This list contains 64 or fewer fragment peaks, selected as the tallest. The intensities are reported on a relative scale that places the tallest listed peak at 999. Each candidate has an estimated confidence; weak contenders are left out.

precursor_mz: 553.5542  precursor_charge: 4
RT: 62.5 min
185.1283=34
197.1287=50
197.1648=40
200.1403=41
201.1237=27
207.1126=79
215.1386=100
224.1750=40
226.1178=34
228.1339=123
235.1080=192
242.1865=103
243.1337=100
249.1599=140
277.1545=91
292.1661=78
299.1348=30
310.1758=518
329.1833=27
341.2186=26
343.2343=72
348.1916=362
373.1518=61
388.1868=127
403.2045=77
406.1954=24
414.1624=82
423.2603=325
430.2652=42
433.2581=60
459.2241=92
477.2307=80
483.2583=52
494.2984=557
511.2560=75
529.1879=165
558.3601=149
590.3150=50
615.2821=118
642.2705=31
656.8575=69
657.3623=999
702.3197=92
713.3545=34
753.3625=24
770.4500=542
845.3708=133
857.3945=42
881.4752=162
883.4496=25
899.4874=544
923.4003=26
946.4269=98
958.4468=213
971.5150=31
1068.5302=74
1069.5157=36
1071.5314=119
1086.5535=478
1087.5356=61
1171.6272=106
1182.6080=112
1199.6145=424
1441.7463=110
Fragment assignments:
310.18 → y2
423.26 → y3
494.30 → y4
657.36 → y5
329.18 → y5^2
770.45 → y6
899.49 → y7
242.19 → b2
343.23 → b3
430.27 → b4
558.36 → b5
971.52 → b9
1086.55 → b10
1199.61 → b11
656.86 → b12^2
1441.75 → b13
292.17 → y2-H2O
881.48 → y7-H2O
224.18 → b2-H2O
1068.53 → b10-H2O
1069.52 → b10-NH3
1182.61 → b11-NH3
1171.63 → a11
185.13 → internal AL
197.13 → internal LT-H2O
207.11 → internal YA-CO
215.14 → internal LT
235.11 → internal YA
243.13 → internal LE
249.16 → internal IY-CO
277.15 → internal IY
299.13 → internal PSN
348.19 → internal IYA
388.19 → internal EIY-H2O
406.20 → internal EIY
414.16 → internal PSND
477.23 → internal EIYA
511.26 → internal YALY
529.19 → internal PSNDD
642.27 → internal PSNDDL
Best candidate: KLTSKPSNDDLLEIYALYK
Posterior probability: 99%
Next best: none found
Chemical formula: C101H163N23O32
Error: +1.9 ppm
Bonds covered: 13 of 18
Neutral mass: 2210.188 Da
Order not shown by the fragments: K1-L2, P6-D9, Y18-K19

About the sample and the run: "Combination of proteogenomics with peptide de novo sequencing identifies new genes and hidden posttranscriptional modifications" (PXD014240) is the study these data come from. Sample organism: Sordaria macrospora. Sample conditions: strain: R19027 (wild type); genotype: wild type; genome: PRJNA391581; material: mycelium; time: 7 days; medium: BMM liquid medium; method: trypsin digestion, pH 8. The digest was prepared with trypsin.